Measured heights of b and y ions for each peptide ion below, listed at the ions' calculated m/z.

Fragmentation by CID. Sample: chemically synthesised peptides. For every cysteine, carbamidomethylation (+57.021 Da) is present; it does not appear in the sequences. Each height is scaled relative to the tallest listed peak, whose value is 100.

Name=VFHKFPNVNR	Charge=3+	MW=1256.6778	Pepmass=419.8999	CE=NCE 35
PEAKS
(145.085,1) y2++
(175.119,1) y1+
(194.619,1) y3++
(247.144,6) b2+
(256.653,1) b4++
(289.162,2) y2+
(300.167,5) y5++
(330.187,1) b5++
(373.701,1) y6++
(378.713,1) b6++
(384.203,3) b3+
(388.230,3) y3+
(435.735,1) b7++
(437.748,12) y7++
(485.269,1) b8++
(502.273,2) y4+
(506.278,100) y8++
(512.298,1) b4+
(542.290,1) b9++
(579.812,14) y9++
(599.326,5) y5+
(659.366,2) b5+
(746.394,7) y6+
(756.419,1) b6+
(870.462,1) b7+
(874.489,1) y7+
(1011.548,1) y8+
$$$$

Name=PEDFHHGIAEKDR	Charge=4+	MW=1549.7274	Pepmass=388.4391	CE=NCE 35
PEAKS
(140.085,1) y3+++
(145.577,1) y2++
(175.119,18) y1+
(183.099,1) y4+++
(209.624,7) y3++
(227.103,7) b2+
(244.473,4) y6+++
(255.110,1) b6+++
(263.480,1) y7+++
(274.117,3) b7+++
(274.145,3) y4++
(290.146,14) y2+
(309.664,61) y5++
(311.812,2) b8+++
(313.632,11) b5++
(335.491,8) b9+++
(342.130,31) b3+
(354.853,12) y9+++
(382.162,100) b6++
(394.717,12) y7++
(410.672,7) b7++
(418.241,11) y3+
(421.204,3) b11+++
(442.218,26) y11+++
(459.546,32) b12+++
(463.246,45) y8++
(467.214,17) b8++
(485.232,18) y12+++
(489.198,17) b4+
(502.733,63) b9++
(531.776,8) y9++
(547.283,14) y4+
(567.254,4) b10++
(605.310,2) y10++
(618.321,7) y5+
(626.257,10) b5+
(631.302,2) b11++
(688.815,1) b12++
(731.405,1) y6+
(763.316,1) b6+
(788.426,1) y7+
(820.337,1) b7+
(925.485,1) y8+
(1004.458,1) b9+
$$$$

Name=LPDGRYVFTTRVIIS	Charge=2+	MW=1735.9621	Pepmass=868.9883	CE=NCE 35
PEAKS
(326.171,1) b3+
(332.218,1) y3+
(383.193,1) b4+
(395.245,1) y7++
(401.216,1) b7++
(431.286,1) y4+
(518.313,3) y9++
(525.274,1) b9++
(539.294,3) b5+
(575.798,1) b10++
(587.388,1) y5+
(653.849,13) b11++
(677.896,2) y11++
(688.435,3) y6+
(702.357,1) b6+
(703.383,3) b12++
(706.406,100) y12++
(759.925,9) b13++
(763.920,19) y13++
(789.483,2) y7+
(801.425,2) b7+
(812.446,10) y14++
(816.467,24) b14++
(936.551,5) y8+
(948.494,1) b8+
(1035.620,4) y9+
(1049.542,1) b9+
(1150.589,1) b10+
(1198.683,7) y10+
(1306.690,1) b11+
(1354.784,1) y11+
(1405.759,1) b12+
(1411.806,1) y12+
(1518.843,1) b13+
(1526.833,1) y13+
(1631.927,1) b14+
$$$$

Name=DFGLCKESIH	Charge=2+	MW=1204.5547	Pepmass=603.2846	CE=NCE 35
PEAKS
(263.103,8) b2+
(269.161,2) y2+
(307.169,1) y5++
(320.124,21) b3+
(356.193,6) y3+
(361.171,1) b6++
(387.184,4) y6++
(425.692,1) b7++
(433.208,5) b4+
(443.726,6) y7++
(469.208,1) b8++
(472.237,43) y8++
(485.235,6) y4+
(545.771,100) y9++
(593.239,6) b5+
(613.330,9) y5+
(721.334,2) b6+
(773.361,37) y6+
(850.376,8) b7+
(886.445,4) y7+
(937.408,5) b8+
(943.467,14) y8+
(1050.492,42) b9+
(1090.535,1) y9+
$$$$

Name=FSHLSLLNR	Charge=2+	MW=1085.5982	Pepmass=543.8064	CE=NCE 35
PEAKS
(175.119,2) y1+
(235.108,2) b2+
(243.129,1) b4++
(258.169,1) y4++
(289.162,4) y2+
(343.187,1) b6++
(358.227,1) y6++
(372.167,18) b3+
(402.246,9) y3+
(426.756,100) y7++
(470.272,12) y8++
(485.251,19) b4+
(515.330,17) y4+
(572.283,5) b5+
(602.362,60) y5+
(685.367,6) b6+
(715.446,34) y6+
(798.451,3) b7+
(852.505,6) y7+
(912.494,2) b8+
(939.537,1) y8+
$$$$

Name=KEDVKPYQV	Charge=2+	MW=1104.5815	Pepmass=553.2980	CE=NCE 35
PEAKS
(236.624,1) b4++
(246.145,14) y2+
(258.145,21) b2+
(300.671,1) b5++
(367.216,1) y6++
(373.172,54) b3+
(409.208,5) y3+
(424.729,1) y7++
(430.729,3) b7++
(472.240,79) b4+
(489.251,8) y8++
(494.759,42) b8++
(506.261,97) y4+
(600.335,83) b5+
(634.356,40) y5+
(697.388,3) b6+
(733.424,86) y6+
(848.451,68) y7+
(860.451,32) b7+
(977.494,100) y8+
(988.510,5) b8+
$$$$

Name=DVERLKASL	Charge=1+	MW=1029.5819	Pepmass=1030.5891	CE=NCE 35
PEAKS
(344.145,1) b3+
(418.266,2) y4+
(500.246,8) b4+
(531.350,2) y5+
(613.330,2) b5+
(687.451,27) y6+
(741.425,8) b6+
(812.462,4) b7+
(816.494,4) y7+
(899.495,10) b8+
(915.562,100) y8+
$$$$

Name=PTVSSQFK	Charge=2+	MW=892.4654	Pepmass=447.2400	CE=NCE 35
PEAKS
(147.113,4) y1+
(199.108,24) b2+
(255.140,1) y4++
(294.181,7) y2+
(298.176,4) b3+
(348.190,2) y6++
(385.208,9) b4+
(398.714,1) y7++
(422.240,3) y3+
(472.240,1) b5+
(509.272,25) y4+
(596.304,58) y5+
(600.299,3) b6+
(695.372,100) y6+
(747.367,6) b7+
(796.420,41) y7+
$$$$

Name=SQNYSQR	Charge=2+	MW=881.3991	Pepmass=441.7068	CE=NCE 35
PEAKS
(175.119,17) y1+
(216.098,40) b2+
(277.140,4) y4++
(303.178,4) y2+
(330.141,6) b3+
(390.210,28) y3+
(398.191,6) y6++
(493.204,12) b4+
(553.273,21) y4+
(580.236,2) b5+
(667.316,100) y5+
(708.295,5) b6+
(795.374,1) y6+
$$$$

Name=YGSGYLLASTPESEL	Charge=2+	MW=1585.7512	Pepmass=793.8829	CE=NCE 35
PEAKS
(261.145,1) y2+
(308.124,1) b3+
(348.177,2) y3+
(365.146,1) b4+
(477.219,1) y4+
(528.209,7) b5+
(574.272,93) y5+
(641.293,21) b6+
(675.320,84) y6+
(754.377,86) b7+
(762.352,100) y7+
(825.414,91) b8+
(833.389,97) y8+
(912.446,73) b9+
(946.473,27) y9+
(1013.494,58) b10+
(1059.557,12) y10+
(1110.547,1) b11+
(1222.620,1) y11+
(1239.589,12) b12+
(1279.642,1) y12+
(1326.621,8) b13+
(1366.674,1) y13+
(1455.664,7) b14+
$$$$